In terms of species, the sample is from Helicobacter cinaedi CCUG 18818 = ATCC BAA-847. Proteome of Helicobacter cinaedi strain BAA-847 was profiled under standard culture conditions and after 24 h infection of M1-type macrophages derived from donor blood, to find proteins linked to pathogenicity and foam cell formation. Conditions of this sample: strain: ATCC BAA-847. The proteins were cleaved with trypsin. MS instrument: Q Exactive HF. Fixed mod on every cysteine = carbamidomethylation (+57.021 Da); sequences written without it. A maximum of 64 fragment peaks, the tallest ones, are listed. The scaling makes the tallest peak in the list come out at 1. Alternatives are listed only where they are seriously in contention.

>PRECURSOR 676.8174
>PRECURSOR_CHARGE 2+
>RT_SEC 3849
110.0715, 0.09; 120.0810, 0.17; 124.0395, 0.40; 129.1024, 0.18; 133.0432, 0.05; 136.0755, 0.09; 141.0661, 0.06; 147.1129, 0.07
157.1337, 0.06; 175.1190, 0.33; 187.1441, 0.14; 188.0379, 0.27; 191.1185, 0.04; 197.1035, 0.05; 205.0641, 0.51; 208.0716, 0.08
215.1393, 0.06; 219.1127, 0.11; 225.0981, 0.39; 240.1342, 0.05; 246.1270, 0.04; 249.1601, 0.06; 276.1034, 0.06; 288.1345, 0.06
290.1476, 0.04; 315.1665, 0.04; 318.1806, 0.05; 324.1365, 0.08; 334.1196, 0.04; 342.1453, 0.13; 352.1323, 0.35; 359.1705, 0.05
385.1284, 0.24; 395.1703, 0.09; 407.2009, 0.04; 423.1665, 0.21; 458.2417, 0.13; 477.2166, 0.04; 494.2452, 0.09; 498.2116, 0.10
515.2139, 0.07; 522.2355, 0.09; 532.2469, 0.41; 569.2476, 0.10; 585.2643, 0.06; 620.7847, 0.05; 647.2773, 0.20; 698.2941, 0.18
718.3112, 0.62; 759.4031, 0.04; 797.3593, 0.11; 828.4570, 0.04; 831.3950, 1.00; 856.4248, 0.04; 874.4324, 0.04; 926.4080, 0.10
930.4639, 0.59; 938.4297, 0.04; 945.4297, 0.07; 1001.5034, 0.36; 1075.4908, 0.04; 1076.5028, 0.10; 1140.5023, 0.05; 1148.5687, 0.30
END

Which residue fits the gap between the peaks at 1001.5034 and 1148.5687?
The match is phenylalanine (F): gap 147.0653, residue mass 147.0684.

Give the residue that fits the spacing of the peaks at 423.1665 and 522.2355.
A gap of 99.0690 fits valine (V), residue mass 99.0684.

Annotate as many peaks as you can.
175.1190 -> y1+ +R, 290.1476 -> y2+ +D, 532.2469 -> y4+ +QN, 647.2773 -> y5+ +D, 718.3112 -> y6+ +A, 831.3950 -> y7+ +I, 930.4639 -> y8+ +V, 1001.5034 -> y9+ +A, 1148.5687 -> y10+ +F, 205.0641 -> b2+ +GM(+15.99), 352.1323 -> b3+ +F, 423.1665 -> b4+ +A, 522.2355 -> b5+ +V, 141.0661 -> b2-CH4SO+, 288.1345 -> b3-CH4SO+, 334.1196 -> b3-H2O+, 359.1705 -> b4-CH4SO+, 458.2417 -> b5-CH4SO+, 324.1365 -> a3+, 494.2452 -> a5+, 191.1185 -> FA-CO internal, 219.1127 -> FA internal, 318.1806 -> FAV internal, 120.0810 -> imm(F)

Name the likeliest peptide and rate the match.
GM(+15.99)FAVIADQNDR (0.99)

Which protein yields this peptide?
Multifunctional fusion protein (rpoB, A0ABN0B7Z4), residues 2492 to 2503.

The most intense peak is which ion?
The signal at m/z 831.3950 corresponds to y7+, namely the last 7 residues (IADQNDR), charge 1+.